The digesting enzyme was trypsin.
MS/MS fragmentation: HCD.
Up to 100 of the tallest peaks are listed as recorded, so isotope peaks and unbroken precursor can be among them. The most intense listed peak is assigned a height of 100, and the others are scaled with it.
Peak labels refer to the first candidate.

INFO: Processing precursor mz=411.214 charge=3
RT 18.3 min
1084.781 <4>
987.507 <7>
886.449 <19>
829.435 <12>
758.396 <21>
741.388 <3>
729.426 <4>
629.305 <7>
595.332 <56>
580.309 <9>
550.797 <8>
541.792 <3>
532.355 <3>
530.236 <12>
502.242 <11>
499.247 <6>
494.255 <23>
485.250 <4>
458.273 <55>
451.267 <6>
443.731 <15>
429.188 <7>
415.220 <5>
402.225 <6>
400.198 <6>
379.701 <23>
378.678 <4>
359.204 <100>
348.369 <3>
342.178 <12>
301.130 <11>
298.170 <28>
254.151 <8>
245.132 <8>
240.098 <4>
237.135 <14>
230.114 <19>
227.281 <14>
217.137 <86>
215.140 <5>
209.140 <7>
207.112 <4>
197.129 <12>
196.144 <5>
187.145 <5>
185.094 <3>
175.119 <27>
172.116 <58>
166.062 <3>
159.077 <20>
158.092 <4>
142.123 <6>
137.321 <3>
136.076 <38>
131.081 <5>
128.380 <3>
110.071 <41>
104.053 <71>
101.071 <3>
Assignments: 359.204 -> y3, 217.137 -> a2, 104.053 -> imm M, 595.332 -> y5, 458.273 -> y4, 110.071 -> imm H, 136.076 -> imm Y, 298.170 -> y5^2, 175.119 -> y1, 379.701 -> y6^2, 494.255 -> y9^2, 758.396 -> y6, 159.077 -> internal TG, 230.114 -> internal TGA, 886.449 -> y8, 443.731 -> y8^2, 237.135 -> internal HV, 342.178 -> y3-NH3, 829.435 -> y7, 197.129 -> internal VP, 301.130 -> internal YH, 550.797 -> y10^2, 245.132 -> b2, 209.140 -> internal HV-CO, 987.507 -> y9, 429.188 -> internal GAYH, 400.198 -> internal YHV, 187.145 -> internal LT-CO, 131.081 -> internal TG-CO, 215.140 -> internal LT, 415.220 -> y7^2, 485.250 -> y9-H2O^2, 378.678 -> b7-H2O^2, 158.092 -> y1-NH3, 185.094 -> internal PS, 541.792 -> y10-H2O^2
Peptide: MLTGAYHVPSR
Confidence: 99%
Competing matches: none close
Chemical formula: C54H86N16O15S; Bonds covered: 9 of 10; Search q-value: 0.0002; Order not fixed by the main ion series: P9-S10